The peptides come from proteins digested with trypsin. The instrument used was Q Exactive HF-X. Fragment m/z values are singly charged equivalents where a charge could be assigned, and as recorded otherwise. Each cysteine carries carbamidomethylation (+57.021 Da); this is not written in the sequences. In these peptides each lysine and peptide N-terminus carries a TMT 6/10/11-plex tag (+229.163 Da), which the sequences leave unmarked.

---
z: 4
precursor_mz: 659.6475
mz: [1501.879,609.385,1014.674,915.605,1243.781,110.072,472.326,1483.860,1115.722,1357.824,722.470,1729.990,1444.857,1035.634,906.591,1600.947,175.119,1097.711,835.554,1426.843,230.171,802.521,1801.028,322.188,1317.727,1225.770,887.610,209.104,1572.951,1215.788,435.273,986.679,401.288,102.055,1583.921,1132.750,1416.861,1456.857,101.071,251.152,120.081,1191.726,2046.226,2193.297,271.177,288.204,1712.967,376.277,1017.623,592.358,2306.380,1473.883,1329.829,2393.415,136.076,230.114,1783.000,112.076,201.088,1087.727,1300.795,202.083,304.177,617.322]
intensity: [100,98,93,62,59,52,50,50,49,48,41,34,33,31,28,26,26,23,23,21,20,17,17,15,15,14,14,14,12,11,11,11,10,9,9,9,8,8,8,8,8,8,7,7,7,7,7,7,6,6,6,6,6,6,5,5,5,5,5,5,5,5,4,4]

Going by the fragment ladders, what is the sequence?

The neutral mass calculated from the precursor m/z 659.6475 and charge 4+ is 2634.561 Da.

The y series goes from the C-terminus, and its starting value is water plus a proton (19.018):
y1 175.119: +156.101 = R
y2 288.204: +113.085 = L/I
y3 401.288: +113.084 = L/I
y4 472.326: +71.038 = A
y5 609.385: +137.059 = H
y6 722.470: +113.085 = L/I
y7 835.554: +113.084 = L/I
y8 906.591: +71.037 = A
y9 1035.634: +129.043 = E
y? 1191.726: +156.092 = possibly R, or G + V
Delta (MH+ - last y): 1443.84 = a gap, left open

For the b series, read from the N-terminus and start from a proton (1.007):
b? 802.521: +801.514 = a gap, left open
b? 915.605: +113.084 = L/I
b? 1014.674: +99.069 = V
b? 1115.722: +101.048 = T
b? 1243.781: +128.059 = Q
b? 1357.824: +114.043 = N
b? 1444.857: +87.033 = S
b? 1501.879: +57.022 = G
b? 1600.947: +99.068 = V
b? 1729.990: +129.043 = E
b? 1801.028: +71.038 = A

Partial sequence: <gap 801.514>LVTQNSGVEALLHALLR. Any L could be I.

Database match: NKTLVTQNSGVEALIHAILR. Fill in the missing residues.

801.514 Da is [TMT6plex]-NK[TMT6plex]T, whose residues add up to 801.511.
Calculated mass 2634.559 Da; observed 2634.561 Da.

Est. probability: 99%
Fragment matches:
175.12 y1
288.20 y2
401.29 y3
472.33 y4
609.39 y5
722.47 y6
835.55 y7
906.59 y8
1035.63 y9
1191.73 y11
802.52 b3
915.61 b4
1014.67 b5
1115.72 b6
1243.78 b7
1357.82 b8
1444.86 b9
1501.88 b10
1600.95 b11
1729.99 b12
1801.03 b13
271.18 y2-NH3
592.36 y5-NH3
1017.62 y9-H2O
1097.71 b6-H2O
1225.77 b7-H2O
1426.84 b9-H2O
1483.86 b10-H2O
1583.92 b11-NH3
1712.97 b12-NH3
887.61 a4
986.68 a5
1087.73 a6
1215.79 a7
1329.83 a8
1416.86 a9
1473.88 a10
1572.95 a11
201.09 internal EA
202.08 internal NS
209.10 internal HA
230.11 internal TQ
251.15 internal IH
322.19 internal IHA
435.27 internal ALIH
101.07 imm. Q
102.06 imm. E
110.07 imm. H
230.17 cleaved tag